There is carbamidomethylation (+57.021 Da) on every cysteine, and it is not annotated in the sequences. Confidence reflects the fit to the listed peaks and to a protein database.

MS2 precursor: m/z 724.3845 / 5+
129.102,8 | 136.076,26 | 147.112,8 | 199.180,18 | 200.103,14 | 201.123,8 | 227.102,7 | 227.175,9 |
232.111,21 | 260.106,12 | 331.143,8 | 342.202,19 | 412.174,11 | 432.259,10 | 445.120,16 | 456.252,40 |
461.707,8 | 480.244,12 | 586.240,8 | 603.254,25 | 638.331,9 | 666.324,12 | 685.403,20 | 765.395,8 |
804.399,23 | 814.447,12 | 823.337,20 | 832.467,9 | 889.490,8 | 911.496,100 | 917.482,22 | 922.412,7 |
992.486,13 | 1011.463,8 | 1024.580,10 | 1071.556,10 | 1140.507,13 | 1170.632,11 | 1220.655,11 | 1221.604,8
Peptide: CVASNAYGVAQSVVNLSVHGPPTVSVLPEGPVWVK
Confidence: 0.90
PTMs: only the fixed ones; Formula: C163H257N43O48S; Calculated monoisotopic mass: 3616.8712 Da; Explained intensity: 61%; Bond coverage: 11 of 34; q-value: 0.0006; Species: Homo sapiens; Precursor neutral mass: 3616.886 Da
Peak labels: y1-H2O = 129.102; Y immonium = 136.076; y1 = 147.112; internal AQ = 200.103; internal LS = 201.123; internal PE = 227.102; a2 = 232.111; b2 = 260.106; b3 = 331.143; y3 = 432.259; y8++ = 456.252; internal PEGPV = 480.244; b6 = 603.254; internal PEGPVW = 666.324; y6 = 685.403; y7 = 814.447; b8 = 823.337; y8 = 911.496; b9 = 922.412; y9 = 1024.580

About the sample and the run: Sample organism: Homo sapiens. Proteomic characterisation of human umbilical arteries before and after a detergent-based decellularization protocol, to judge preservation of extracellular matrix and cytoskeletal proteins for small diameter vascular grafts. Native (n=5) and decellularized (n=5) arteries were compared by label-free LC-MS/MS. Conditions of this sample: material: umbilical artery; treatment: decellularized (CHAPS then SDS detergent). Enzyme used for proteolysis: trypsin. Run on LTQ, fragmented with HCD.